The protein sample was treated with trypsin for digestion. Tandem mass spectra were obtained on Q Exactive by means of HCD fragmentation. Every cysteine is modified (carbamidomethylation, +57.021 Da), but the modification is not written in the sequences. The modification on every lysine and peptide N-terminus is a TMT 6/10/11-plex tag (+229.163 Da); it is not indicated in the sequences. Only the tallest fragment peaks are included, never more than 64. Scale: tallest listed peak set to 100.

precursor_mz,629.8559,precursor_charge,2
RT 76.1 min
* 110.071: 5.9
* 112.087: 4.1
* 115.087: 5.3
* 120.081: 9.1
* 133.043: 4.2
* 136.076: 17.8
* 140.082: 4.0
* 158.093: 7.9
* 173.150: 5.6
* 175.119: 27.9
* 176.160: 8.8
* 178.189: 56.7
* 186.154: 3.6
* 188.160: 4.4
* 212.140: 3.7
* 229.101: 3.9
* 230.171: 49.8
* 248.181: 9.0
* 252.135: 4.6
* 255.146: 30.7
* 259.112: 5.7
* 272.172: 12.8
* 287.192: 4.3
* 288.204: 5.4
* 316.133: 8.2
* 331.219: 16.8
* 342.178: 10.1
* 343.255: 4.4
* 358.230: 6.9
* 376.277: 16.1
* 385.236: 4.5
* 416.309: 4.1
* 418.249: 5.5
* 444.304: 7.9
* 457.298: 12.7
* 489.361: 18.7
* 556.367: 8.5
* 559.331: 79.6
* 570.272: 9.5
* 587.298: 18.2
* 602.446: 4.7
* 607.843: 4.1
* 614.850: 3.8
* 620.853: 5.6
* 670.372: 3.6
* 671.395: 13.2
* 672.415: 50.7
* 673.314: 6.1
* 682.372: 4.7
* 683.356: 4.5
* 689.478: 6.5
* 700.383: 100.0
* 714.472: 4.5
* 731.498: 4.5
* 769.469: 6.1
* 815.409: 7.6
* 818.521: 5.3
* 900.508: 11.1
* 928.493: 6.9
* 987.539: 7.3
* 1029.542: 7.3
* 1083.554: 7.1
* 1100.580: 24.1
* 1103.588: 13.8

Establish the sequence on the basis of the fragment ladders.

The 2+ precursor ion, m/z 629.8559, has neutral mass 1257.697 Da.

y series | from C-terminus | start H2O + H+ (19.018):
y1 175.119: +156.101 = R
y2 272.172: +97.053 = P
y? 587.298: +315.126 = a gap, perhaps E + W
y? 700.383: +113.085 = L/I
y? 815.409: +115.026 = D
y? 928.493: +113.084 = L/I
The whole peptide (MH+) lies 330.21 above the last y ion, matching T with the terminal +229.16

b series, read from the N-terminus, starting from a proton (1.007):
b1 331.219: +330.212 = T with the terminal +229.16
b2 444.304: +113.085 = L/I
b3 559.331: +115.027 = D
b4 672.415: +113.084 = L/I
b5 769.469: +97.054 = P
b6 900.508: +131.039 = M
b7 987.539: +87.031 = S
End of the b ladder to MH+ - H2O: 253.15 = a gap, perhaps P + R

The matched peptide reads TIDLPMSPR and has a calculated mass of 1257.695 Da. The masses do not tell L from I, so that choice is not read from the ladders.

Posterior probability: 99%
Interpreted peaks:
700.38 y6
559.33 b3
672.42 b4
230.17 tag ion
255.15 y2-NH3
175.12 y1
587.30 y5
331.22 b1
272.17 y2
900.51 b6
342.18 y3-NH3
570.27 y5-NH3
316.13 internal PMS
158.09 y1-NH3
444.30 b2
815.41 y7
987.54 b7
928.49 y8
769.47 b5
620.85 precursor-H2O++
682.37 y6-H2O
683.36 y6-NH3
112.09 imm. R-NH3
416.31 a2
229.10 internal PM